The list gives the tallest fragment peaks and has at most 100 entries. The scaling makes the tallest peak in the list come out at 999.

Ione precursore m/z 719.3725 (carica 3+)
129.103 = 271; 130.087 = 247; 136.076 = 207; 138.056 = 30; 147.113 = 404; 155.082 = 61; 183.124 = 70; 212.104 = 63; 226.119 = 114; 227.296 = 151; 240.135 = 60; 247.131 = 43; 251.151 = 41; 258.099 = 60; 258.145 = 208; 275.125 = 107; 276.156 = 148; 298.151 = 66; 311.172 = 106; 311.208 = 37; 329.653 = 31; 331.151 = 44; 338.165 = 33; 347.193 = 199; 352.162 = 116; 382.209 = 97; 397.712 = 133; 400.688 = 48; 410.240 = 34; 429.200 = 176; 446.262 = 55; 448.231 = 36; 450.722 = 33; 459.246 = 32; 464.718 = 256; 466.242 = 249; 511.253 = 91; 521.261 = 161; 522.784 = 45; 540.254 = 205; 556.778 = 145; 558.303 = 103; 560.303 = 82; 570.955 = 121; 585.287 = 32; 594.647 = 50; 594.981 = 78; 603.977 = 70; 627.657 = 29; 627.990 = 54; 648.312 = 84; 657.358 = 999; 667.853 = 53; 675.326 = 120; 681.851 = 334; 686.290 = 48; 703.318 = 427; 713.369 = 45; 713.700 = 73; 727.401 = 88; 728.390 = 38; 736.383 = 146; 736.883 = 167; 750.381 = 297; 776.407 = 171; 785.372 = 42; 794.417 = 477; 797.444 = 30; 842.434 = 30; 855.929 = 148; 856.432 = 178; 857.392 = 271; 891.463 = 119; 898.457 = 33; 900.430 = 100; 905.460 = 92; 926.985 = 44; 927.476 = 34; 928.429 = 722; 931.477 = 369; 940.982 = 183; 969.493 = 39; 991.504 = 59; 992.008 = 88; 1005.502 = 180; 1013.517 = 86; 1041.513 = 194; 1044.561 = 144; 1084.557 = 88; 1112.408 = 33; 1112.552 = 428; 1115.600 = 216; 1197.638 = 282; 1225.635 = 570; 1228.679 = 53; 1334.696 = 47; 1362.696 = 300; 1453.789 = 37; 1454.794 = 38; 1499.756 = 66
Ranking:
  (+26.02)-RDQNYPGAIAIHHPNVAEK - 0.80
Precursor neutral mass: 2155.096 Da
Matched peaks: y6+ = 657.358; b8+ = 928.429; b11+ = 1225.635; y7+ = 794.417; b10+ = 1112.552; b5+ = 703.318; y1+ = 147.113; y8+ = 931.477; b12++ = 681.851; b12+ = 1362.696; b13++ = 750.381; a11+ = 1197.638; b7+ = 857.392; y1-H2O+ = 129.103; b8++ = 464.718; y8++ = 466.242; y1-NH3+ = 130.087; y10+ = 1115.600; y2-H2O+ = 258.145; immonium Y = 136.076; b4+ = 540.254; y3+ = 347.193; b9+ = 1041.513; b17++ = 940.982; b18++ = 1005.502; b15++ isotope = 856.432; b7++ = 429.200; y7-H2O+ = 776.407; b9++ = 521.261; b15++ = 855.929; y2+ = 276.156; b10++ = 556.778; y9+ = 1044.561; y7++ = 397.712; a5+ = 675.326; b5++ = 352.162; internal PGA = 226.119; internal HH = 275.125; internal PNV = 311.172; y10++ = 558.303; a8+ = 900.430; internal PNVA = 382.209; b16++ = 905.460; internal PNVAE = 511.253; a10+ = 1084.557; y14++ = 727.401; a9+ = 1013.517; y5+ = 560.303; precursor-NH3+++ = 713.700; b1+ = 183.124; b2+ = 298.151; b13+ = 1499.756; internal PN = 212.104; internal PG = 155.082; y4+ = 446.262; y11+ = 1228.679; b5-NH3+ = 686.290; b6++ = 400.688; a12+ = 1334.696; y9++ = 522.784; precursor-H2O+++ = 713.369; internal HH-CO = 247.131; internal IH = 251.151; y14+ isotope = 1454.794; y14+ = 1453.789; internal HPNV = 448.231; internal PGAIA = 410.240; internal AIHH = 459.246

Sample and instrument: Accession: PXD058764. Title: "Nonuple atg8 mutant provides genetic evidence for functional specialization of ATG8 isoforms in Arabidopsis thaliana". Species sampled: Arabidopsis thaliana. The sample: strain: Col-0; material: seedlings, 7-day-old; extract: streptavidin pull-down of biotinylated proteins, on-bead trypsin digest. Digestion: trypsin. Mass spectrometer: Orbitrap Exploris 480. Fragmentation method: HCD.